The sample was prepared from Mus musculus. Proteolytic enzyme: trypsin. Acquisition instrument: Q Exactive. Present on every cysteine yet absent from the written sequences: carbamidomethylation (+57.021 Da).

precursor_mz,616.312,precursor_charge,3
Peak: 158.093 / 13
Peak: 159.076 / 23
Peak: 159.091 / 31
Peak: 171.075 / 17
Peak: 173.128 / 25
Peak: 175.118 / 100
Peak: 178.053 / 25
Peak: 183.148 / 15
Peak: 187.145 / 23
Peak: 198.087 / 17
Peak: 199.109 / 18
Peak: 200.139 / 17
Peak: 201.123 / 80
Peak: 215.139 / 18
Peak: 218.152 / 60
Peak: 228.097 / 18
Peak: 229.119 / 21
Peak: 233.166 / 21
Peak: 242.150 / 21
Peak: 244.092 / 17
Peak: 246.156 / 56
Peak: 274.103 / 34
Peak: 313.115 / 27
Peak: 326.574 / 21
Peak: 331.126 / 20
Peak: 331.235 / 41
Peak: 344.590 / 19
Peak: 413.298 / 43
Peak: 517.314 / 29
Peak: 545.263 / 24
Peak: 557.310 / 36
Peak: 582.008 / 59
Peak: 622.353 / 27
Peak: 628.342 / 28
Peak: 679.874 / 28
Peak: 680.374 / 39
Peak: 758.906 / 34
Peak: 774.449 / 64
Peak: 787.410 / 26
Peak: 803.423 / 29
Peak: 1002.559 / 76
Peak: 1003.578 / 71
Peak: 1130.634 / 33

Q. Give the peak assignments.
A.
218.15: y2 +AK
331.24: y3 +L
517.31: y4 +W
774.45: y6 +EK
1002.56: y8 +DL
1130.63: y9 +Q
622.35: y10(2+) +I
679.87: y11(2+) +D
758.91: y13(2+) +SA
787.41: y14(2+) +G
274.10: b3 +GDT
331.13: b4 +G
200.14: y2-H2O
201.12: y2-NH3
557.31: y9-NH3(2+)
313.12: b4-H2O
159.08: int TG
229.12: int DI
242.15: int IQ
244.09: int QD
159.09: Imm-W
680.37: y11(2+) M+1

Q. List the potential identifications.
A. GDTGSADIQDLEKWLAK
Assignment confidence: firm, 99%

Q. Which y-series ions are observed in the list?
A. y2, y3, y4, y6, y8, y9, y10, y11, y13 and y14.